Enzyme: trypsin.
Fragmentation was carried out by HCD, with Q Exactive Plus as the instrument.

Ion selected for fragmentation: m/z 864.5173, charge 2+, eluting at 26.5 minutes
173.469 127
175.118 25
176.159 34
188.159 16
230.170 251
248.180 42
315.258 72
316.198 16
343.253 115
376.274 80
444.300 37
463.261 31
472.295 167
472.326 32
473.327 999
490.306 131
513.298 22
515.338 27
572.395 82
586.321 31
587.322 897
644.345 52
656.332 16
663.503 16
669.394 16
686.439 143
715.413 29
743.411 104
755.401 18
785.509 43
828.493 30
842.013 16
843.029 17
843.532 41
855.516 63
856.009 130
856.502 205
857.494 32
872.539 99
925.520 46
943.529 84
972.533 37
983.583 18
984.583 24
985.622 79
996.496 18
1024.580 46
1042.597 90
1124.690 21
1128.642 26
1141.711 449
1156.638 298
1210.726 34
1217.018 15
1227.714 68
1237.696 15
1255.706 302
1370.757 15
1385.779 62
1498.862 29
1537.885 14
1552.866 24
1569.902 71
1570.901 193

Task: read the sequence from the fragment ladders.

The precursor, m/z 864.5173 with charge state 2+, has neutral mass 1727.020 Da.

The y series goes from the C-terminus, and its starting value is water plus a proton (19.018):
y1 376.274: +357.256 = K(+229.16)
y2 473.327: +97.053 = P
y3 572.395: +99.068 = V
y4 686.439: +114.044 = N
y5 785.509: +99.070 = V
y6 872.539: +87.030 = S
y7 985.622: +113.083 = L/I
y? 1141.711: +156.089 = a gap, perhaps R, or G + V
y? 1385.779: +244.068 = a gap, perhaps D + E
Last y ion to MH+: 342.25 = L/I with the terminal +229.16

b fragments, read from the N-terminus, starting with one proton (1.007):
b1 343.253: +342.246 = L/I with the terminal +229.16
b2 472.295: +129.042 = E
b3 587.322: +115.027 = possibly D
b4 644.345: +57.023 = G
b5 743.411: +99.066 = V
b6 856.502: +113.091 = L/I
b7 943.529: +87.027 = S
b8 1042.597: +99.068 = V
b9 1156.638: +114.041 = N
b10 1255.706: +99.068 = V
Gap between the last b ion and the whole peptide (MH+, less water): 454.31 = a gap, perhaps K(+229.16) + P

What the steps support is (tmt)-LE<115.027>GVLSVNVPK(tmt); they leave the rest open. Read L as L or I.

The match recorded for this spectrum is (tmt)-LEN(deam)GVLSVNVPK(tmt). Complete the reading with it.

- N(deam): calculated 115.027, observed 115.027
The whole peptide comes to 1727.023 Da, against 1727.020 measured.

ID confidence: 99%
Labelled peaks: 376.274 [y1]; 473.327 [y2]; 572.395 [y3]; 686.439 [y4]; 785.509 [y5]; 872.539 [y6]; 985.622 [y7]; 1141.711 [y9]; 1385.779 [y11]; 343.253 [b1]; 472.295 [b2]; 587.322 [b3]; 644.345 [b4]; 743.411 [b5]; 856.502 [b6]; 943.529 [b7]; 1042.597 [b8]; 1156.638 [b9]; 1255.706 [b10]; 1124.690 [y9-NH3]; 925.520 [b7-H2O]; 1024.580 [b8-H2O]; 1237.696 [b10-H2O]; 315.258 [a1]; 444.300 [a2]; 715.413 [a5]; 1128.642 [a9]; 1227.714 [a10]; 855.516 [precursor-H2O^2]; 856.009 [precursor-NH3^2]; 230.170 [cleaved tag]